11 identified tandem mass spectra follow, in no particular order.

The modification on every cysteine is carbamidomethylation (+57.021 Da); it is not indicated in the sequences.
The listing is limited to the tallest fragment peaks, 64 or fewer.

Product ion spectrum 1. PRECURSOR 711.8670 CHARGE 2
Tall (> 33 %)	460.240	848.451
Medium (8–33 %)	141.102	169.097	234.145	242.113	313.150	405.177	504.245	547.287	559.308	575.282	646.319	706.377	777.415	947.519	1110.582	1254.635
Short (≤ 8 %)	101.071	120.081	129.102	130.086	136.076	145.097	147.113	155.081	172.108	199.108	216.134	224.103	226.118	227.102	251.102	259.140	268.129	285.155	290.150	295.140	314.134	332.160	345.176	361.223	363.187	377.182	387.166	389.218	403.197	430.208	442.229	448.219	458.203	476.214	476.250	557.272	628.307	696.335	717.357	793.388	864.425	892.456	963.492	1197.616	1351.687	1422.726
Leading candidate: APGSYVAAFVPESK
Confidence in the match: secure
Cleavages seen: 13 of 13
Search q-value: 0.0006
Marked peaks: 120.081 -> immonium F; 129.102 -> y1-H2O; 130.086 -> y1-NH3; 136.076 -> immonium Y; 141.102 -> a2; 147.113 -> y1; 155.081 -> internal PG; 169.097 -> b2; 199.108 -> internal PE-CO; 216.134 -> y2-H2O; 224.103 -> internal PGS-H2O; 226.118 -> b3; 227.102 -> internal PE; 234.145 -> y2; 242.113 -> internal PGS; 251.102 -> internal SY; 285.155 -> a4; 290.150 -> internal AAF; 295.140 -> b4-H2O; 313.150 -> b4; 314.134 -> internal PES; 345.176 -> y3-H2O; 363.187 -> y3; 389.218 -> internal VAAF; 405.177 -> internal PGSY; 442.229 -> y4-H2O; 448.219 -> a5; 458.203 -> b5-H2O; 460.240 -> y4; 476.214 -> b5; 504.245 -> internal PGSYV; 547.287 -> y10-NH3²⁺; 557.272 -> b6-H2O; 559.308 -> y5; 575.282 -> b6; 628.307 -> b7-H2O; 646.319 -> b7; 706.377 -> y6; 717.357 -> b8; 777.415 -> y7; 848.451 -> y8; 864.425 -> b9; 947.519 -> y9; 963.492 -> b10; 1110.582 -> y10; 1197.616 -> y11; 1254.635 -> y12; 1351.687 -> y13; 1422.726 -> precursor

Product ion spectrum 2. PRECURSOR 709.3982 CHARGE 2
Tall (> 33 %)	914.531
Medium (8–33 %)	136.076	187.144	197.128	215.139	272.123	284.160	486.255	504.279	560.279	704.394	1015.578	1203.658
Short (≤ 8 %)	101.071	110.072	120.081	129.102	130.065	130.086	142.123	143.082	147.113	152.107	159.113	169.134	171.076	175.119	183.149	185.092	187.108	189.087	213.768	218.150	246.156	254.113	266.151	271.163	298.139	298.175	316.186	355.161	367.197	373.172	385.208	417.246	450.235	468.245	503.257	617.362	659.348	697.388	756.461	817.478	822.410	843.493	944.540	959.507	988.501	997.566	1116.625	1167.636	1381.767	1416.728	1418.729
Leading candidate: LTSTTPISLSQAAK
Confidence in the match: secure
Cleavages seen: 10 of 13
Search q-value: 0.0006
Marked peaks: 101.071 -> immonium Q; 129.102 -> y1-H2O; 130.086 -> y1-NH3; 143.082 -> internal AA; 147.113 -> y1; 171.076 -> internal TS-H2O; 187.144 -> a2; 189.087 -> internal TS; 197.128 -> b2-H2O; 215.139 -> b2; 218.150 -> y2; 284.160 -> b3-H2O; 298.175 -> internal PIS; 385.208 -> b4-H2O; 417.246 -> y4; 486.255 -> b5-H2O; 504.279 -> y5; 617.362 -> y6; 704.394 -> y7; 817.478 -> y8; 997.566 -> y10-H2O; 1015.578 -> y10; 1116.625 -> y11; 1203.658 -> y12

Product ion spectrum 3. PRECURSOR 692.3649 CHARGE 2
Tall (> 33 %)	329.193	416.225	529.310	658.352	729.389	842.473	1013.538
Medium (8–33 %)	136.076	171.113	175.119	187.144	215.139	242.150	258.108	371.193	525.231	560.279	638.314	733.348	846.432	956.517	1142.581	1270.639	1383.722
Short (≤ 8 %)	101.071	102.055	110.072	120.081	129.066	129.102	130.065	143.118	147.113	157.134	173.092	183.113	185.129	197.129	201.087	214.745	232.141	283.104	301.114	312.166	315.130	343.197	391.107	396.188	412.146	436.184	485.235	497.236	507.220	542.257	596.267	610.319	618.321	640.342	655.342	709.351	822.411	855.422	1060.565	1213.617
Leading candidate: IGAEGNLAELSPGR
Confidence in the match: secure
Cleavages seen: 13 of 13
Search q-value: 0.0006
Marked peaks: 101.071 -> internal GA-CO; 102.055 -> immonium E; 129.066 -> internal GA; 143.118 -> a2; 157.134 -> internal LA-CO; 171.113 -> b2; 173.092 -> internal AE-CO; 175.119 -> y1; 185.129 -> internal LA; 201.087 -> internal AE; 232.141 -> y2; 242.150 -> b3; 258.108 -> internal GAE; 283.104 -> internal EGN-H2O; 301.114 -> internal EGN; 312.166 -> y3-NH3; 315.130 -> internal GAEG; 329.193 -> y3; 343.197 -> a4; 371.193 -> b4; 416.225 -> y4; 525.231 -> b6-NH3; 529.310 -> y5; 542.257 -> b6; 638.314 -> b7-NH3; 640.342 -> y6-H2O; 655.342 -> b7; 658.352 -> y6; 709.351 -> b8-NH3; 729.389 -> y7; 842.473 -> y8; 855.422 -> b9; 956.517 -> y9; 1013.538 -> y10; 1142.581 -> y11; 1213.617 -> y12; 1270.639 -> y13; 1383.722 -> precursor

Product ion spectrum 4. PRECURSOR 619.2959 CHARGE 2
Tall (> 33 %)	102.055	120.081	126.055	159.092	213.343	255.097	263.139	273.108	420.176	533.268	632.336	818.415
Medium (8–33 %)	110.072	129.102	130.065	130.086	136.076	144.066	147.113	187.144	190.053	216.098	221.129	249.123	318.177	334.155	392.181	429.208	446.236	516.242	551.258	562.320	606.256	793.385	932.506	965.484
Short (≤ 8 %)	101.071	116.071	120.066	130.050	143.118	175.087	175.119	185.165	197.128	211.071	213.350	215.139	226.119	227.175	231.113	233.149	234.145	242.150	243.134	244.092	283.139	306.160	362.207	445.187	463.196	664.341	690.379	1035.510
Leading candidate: [+42.0106]-TEFWVSQGNK
Confidence in the match: secure
Cleavages seen: 8 of 9
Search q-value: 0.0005
Marked peaks: 101.071 -> immonium Q; 102.055 -> immonium E; 116.071 -> a1; 120.081 -> immonium F; 129.102 -> y1-H2O; 130.086 -> y1-NH3; 144.066 -> b1; 147.113 -> y1; 159.092 -> immonium W; 216.098 -> internal SQ; 255.097 -> b2-H2O; 273.108 -> b2; 306.160 -> internal FW-CO; 318.177 -> y3; 334.155 -> internal FW; 392.181 -> a3; 420.176 -> b3; 429.208 -> y4-NH3; 445.187 -> internal EFW-H2O; 446.236 -> y4; 463.196 -> internal EFW; 516.242 -> y5-NH3; 533.268 -> y5; 606.256 -> b4; 632.336 -> y6; 818.415 -> y7; 965.484 -> y8

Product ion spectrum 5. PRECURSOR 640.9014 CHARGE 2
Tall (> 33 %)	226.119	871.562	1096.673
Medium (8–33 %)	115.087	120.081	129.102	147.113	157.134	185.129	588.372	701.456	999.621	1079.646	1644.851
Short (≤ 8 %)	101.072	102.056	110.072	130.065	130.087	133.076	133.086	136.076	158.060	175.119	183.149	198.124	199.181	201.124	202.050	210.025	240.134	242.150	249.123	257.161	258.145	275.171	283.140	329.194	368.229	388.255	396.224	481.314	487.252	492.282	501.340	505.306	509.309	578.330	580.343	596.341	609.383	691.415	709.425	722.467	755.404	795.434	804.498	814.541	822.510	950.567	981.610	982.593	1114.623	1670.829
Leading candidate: ALPQGLLSLLQK
Confidence in the match: secure
Cleavages seen: 10 of 11
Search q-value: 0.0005
Marked peaks: 101.072 -> immonium Q; 129.102 -> y1-H2O; 130.087 -> y1-NH3; 147.113 -> y1; 157.134 -> a2; 185.129 -> b2; 198.124 -> internal PQ-CO; 201.124 -> internal LS; 226.119 -> internal PQ; 242.150 -> internal LQ; 257.161 -> y2-H2O; 258.145 -> y2-NH3; 275.171 -> y2; 283.140 -> internal PQG; 388.255 -> y3; 396.224 -> internal LPQG; 501.340 -> y4; 509.309 -> internal PQGLL; 580.343 -> b6; 588.372 -> y5; 596.341 -> internal PQGLLS; 701.456 -> y6; 814.541 -> y7; 871.562 -> y8; 981.610 -> y9-H2O; 982.593 -> y9-NH3; 999.621 -> y9; 1079.646 -> y10-NH3; 1096.673 -> y10

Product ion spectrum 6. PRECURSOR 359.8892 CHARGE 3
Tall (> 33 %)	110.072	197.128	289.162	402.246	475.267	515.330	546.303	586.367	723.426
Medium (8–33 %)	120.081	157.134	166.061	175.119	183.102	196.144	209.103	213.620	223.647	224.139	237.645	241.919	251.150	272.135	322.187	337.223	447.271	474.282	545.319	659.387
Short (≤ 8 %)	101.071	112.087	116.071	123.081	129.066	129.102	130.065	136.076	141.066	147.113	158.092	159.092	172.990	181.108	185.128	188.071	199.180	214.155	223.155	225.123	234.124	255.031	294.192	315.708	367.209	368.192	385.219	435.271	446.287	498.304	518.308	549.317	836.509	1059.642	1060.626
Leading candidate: QLIHALLNR
Confidence in the match: secure
Cleavages seen: 7 of 8
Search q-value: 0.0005
Marked peaks: 101.071 -> a1; 110.072 -> immonium H; 112.087 -> immonium R-NH3; 157.134 -> internal AL-CO; 158.092 -> y1-NH3; 175.119 -> y1; 181.108 -> internal HA-CO; 185.128 -> internal AL; 209.103 -> internal HA; 214.155 -> a2; 223.155 -> internal IH-CO; 224.139 -> b2-H2O; 225.123 -> b2-NH3; 237.645 -> b4-H2O²⁺; 251.150 -> internal IH; 272.135 -> y2-NH3; 289.162 -> y2; 322.187 -> internal IHA; 337.223 -> b3-H2O; 385.219 -> y3-NH3; 402.246 -> y3; 435.271 -> internal LIHA; 474.282 -> b4-H2O; 475.267 -> b4-NH3; 498.304 -> y4-NH3; 515.330 -> y4; 545.319 -> b5-H2O; 546.303 -> b5-NH3; 586.367 -> y5; 659.387 -> b6-NH3; 723.426 -> y6; 836.509 -> y7

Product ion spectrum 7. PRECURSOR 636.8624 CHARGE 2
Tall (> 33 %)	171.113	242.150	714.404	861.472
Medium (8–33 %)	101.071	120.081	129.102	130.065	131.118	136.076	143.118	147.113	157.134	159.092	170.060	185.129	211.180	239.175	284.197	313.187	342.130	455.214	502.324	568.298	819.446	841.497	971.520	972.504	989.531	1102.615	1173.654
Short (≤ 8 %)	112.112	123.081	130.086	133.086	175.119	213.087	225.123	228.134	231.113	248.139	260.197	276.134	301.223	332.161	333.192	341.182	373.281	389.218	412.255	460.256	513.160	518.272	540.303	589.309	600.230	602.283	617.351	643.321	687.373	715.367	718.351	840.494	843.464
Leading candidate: VALQFPDELLK
Confidence in the match: secure
Cleavages seen: 10 of 10
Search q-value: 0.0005
Marked peaks: 101.071 -> immonium Q; 120.081 -> immonium F; 129.102 -> y1-H2O; 130.086 -> y1-NH3; 143.118 -> a2; 147.113 -> y1; 157.134 -> internal AL-CO; 171.113 -> b2; 185.129 -> internal AL; 213.087 -> internal PD; 242.150 -> internal LQ; 248.139 -> internal QF-CO; 260.197 -> y2; 276.134 -> internal QF; 284.197 -> b3; 313.187 -> internal ALQ; 342.130 -> internal PDE; 373.281 -> y3; 389.218 -> internal LQF; 412.255 -> b4; 455.214 -> internal PDEL; 460.256 -> internal ALQF; 502.324 -> y4; 568.298 -> internal PDELL; 617.351 -> y5; 714.404 -> y6; 843.464 -> y7-H2O; 861.472 -> y7; 971.520 -> y8-H2O; 972.504 -> y8-NH3; 989.531 -> y8; 1102.615 -> y9; 1173.654 -> y10

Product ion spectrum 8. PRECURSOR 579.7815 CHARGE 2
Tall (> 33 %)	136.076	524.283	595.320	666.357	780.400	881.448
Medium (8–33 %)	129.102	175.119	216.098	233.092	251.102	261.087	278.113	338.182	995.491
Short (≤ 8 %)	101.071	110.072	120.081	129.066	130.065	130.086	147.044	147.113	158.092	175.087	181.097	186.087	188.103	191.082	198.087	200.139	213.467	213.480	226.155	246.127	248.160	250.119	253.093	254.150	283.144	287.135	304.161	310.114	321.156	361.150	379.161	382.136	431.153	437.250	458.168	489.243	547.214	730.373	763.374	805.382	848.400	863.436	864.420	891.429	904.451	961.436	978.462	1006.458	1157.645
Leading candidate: YNTNAASVYR
Confidence in the match: secure
Cleavages seen: 9 of 9
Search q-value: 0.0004
Marked peaks: 136.076 -> immonium Y; 158.092 -> y1-NH3; 175.119 -> y1; 186.087 -> internal NA; 188.103 -> internal NT-CO; 198.087 -> internal NT-H2O; 216.098 -> internal NT; 250.119 -> a2; 261.087 -> b2-NH3; 278.113 -> b2; 287.135 -> internal TNA; 321.156 -> y2-NH3; 338.182 -> y2; 361.150 -> b3-H2O; 379.161 -> b3; 437.250 -> y3; 489.243 -> y9-H2O²⁺; 524.283 -> y4; 547.214 -> b5-NH3; 595.320 -> y5; 666.357 -> y6; 763.374 -> y7-NH3; 780.400 -> y7; 863.436 -> y8-H2O; 864.420 -> y8-NH3; 881.448 -> y8; 978.462 -> y9-NH3; 995.491 -> y9

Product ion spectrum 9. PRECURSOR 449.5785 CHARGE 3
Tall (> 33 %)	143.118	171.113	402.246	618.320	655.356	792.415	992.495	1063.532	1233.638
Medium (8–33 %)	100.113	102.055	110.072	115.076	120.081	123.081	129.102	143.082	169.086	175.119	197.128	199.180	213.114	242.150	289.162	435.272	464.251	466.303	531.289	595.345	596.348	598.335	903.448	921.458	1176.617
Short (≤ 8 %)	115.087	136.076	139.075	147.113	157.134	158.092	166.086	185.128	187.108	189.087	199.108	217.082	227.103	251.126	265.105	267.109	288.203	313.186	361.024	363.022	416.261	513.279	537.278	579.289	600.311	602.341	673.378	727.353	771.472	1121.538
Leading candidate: LGIAAEHGYFLR
Confidence in the match: probable
Cleavages seen: 11 of 11
Marked peaks: 102.055 -> immonium E; 110.072 -> immonium H; 115.087 -> internal AA-CO; 120.081 -> immonium F; 136.076 -> immonium Y; 143.082 -> internal AA; 143.118 -> a2; 157.134 -> internal IA-CO; 158.092 -> y1-NH3; 171.113 -> b2; 175.119 -> y1; 185.128 -> internal IA; 242.150 -> internal GIA; 267.109 -> internal EH; 288.203 -> y2; 313.186 -> internal GIAA; 435.272 -> y3; 598.335 -> y4; 655.356 -> y5; 792.415 -> y6; 903.448 -> y7-H2O; 921.458 -> y7; 992.495 -> y8; 1063.532 -> y9; 1176.617 -> y10; 1233.638 -> y11

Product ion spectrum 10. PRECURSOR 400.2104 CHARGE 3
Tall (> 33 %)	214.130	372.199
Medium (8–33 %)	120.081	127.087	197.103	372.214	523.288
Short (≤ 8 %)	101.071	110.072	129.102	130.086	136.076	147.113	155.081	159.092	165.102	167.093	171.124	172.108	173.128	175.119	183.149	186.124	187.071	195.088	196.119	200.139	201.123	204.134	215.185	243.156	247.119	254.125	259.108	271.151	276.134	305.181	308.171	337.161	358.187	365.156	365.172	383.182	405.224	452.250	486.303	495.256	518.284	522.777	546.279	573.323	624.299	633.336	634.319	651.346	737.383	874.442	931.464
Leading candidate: GPLGHIEYQGK
Confidence in the match: probable
Cleavages seen: 8 of 10
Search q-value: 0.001
Marked peaks: 101.071 -> immonium Q; 110.072 -> immonium H; 127.087 -> a2; 129.102 -> y1-H2O; 130.086 -> y1-NH3; 136.076 -> immonium Y; 147.113 -> y1; 155.081 -> b2; 186.124 -> y2-H2O; 204.134 -> y2; 495.256 -> y4; 522.777 -> y9²⁺; 624.299 -> y5; 737.383 -> y6; 874.442 -> y7; 931.464 -> y8

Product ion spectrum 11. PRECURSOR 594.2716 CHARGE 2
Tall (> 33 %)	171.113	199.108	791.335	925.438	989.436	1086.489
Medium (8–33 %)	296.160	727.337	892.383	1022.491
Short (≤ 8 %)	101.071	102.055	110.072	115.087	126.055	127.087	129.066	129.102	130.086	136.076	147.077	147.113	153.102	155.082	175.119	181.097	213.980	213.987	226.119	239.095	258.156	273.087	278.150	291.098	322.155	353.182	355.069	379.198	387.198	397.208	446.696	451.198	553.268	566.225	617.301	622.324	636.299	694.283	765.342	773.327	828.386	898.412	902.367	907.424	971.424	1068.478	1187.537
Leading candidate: TPPTPQDEM[+15.9949]R
Confidence in the match: secure
Cleavages seen: 9 of 9
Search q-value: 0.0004
Marked peaks: 101.071 -> immonium Q; 102.055 -> immonium E; 171.113 -> a2; 175.119 -> y1; 181.097 -> b2-H2O; 199.108 -> b2; 226.119 -> internal PQ; 258.156 -> y2-CH4SO; 278.150 -> b3-H2O; 296.160 -> b3; 322.155 -> y2; 379.198 -> b4-H2O; 387.198 -> y3-CH4SO; 397.208 -> b4; 446.696 -> y7²⁺; 451.198 -> y3; 566.225 -> y4; 622.324 -> b6; 636.299 -> internal PPTPQD; 694.283 -> y5; 727.337 -> y6-CH4SO; 773.327 -> y6-H2O; 791.335 -> y6; 828.386 -> y7-CH4SO; 892.383 -> y7; 925.438 -> y8-CH4SO; 971.424 -> y8-H2O; 989.436 -> y8; 1022.491 -> y9-CH4SO; 1068.478 -> y9-H2O; 1086.489 -> y9; 1187.537 -> precursor

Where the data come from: The origin of the sample is Nicotiana benthamiana. Proteins were digested with trypsin. Fragment peaks have been charge-reduced to 1+ wherever their charge could be determined.